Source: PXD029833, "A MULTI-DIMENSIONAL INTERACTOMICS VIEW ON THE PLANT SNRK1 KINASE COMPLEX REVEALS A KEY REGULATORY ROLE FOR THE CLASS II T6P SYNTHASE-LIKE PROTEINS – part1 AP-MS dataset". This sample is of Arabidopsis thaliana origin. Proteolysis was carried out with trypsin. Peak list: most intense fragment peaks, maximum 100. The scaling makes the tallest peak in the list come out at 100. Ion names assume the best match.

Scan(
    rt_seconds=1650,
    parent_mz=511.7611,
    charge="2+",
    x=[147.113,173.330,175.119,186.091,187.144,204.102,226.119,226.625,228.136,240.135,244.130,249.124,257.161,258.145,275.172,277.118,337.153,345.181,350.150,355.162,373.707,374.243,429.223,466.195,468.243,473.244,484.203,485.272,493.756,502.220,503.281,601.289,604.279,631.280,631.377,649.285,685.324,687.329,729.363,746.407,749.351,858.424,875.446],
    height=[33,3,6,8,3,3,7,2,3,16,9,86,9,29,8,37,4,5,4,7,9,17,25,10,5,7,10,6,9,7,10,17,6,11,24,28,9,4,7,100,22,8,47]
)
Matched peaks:
y1 +K 147.113
y2 +Q 275.172
y3 +V 374.243
y4 +E 503.281
y5 +K 631.377
y6 +D 746.407
y6++ 373.707
y7 +E 875.446
b2 +FE 277.118
b5 +DKE 649.285
y2-H2O 257.161
y2-NH3 258.145
y4-H2O 485.272
y7-NH3 858.424
y7-H2O++ 429.223
b5-H2O 631.280
a2 249.124
VQ internal 228.136
DK internal 244.130
Peptide: FEDKEVQK
Match probability: 0.99
Theoretical neutral mass: 1021.5080 Da | Error: -0.4 ppm | Explained intensity: 73% | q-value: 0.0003 | Precursor neutral mass: 1021.508 Da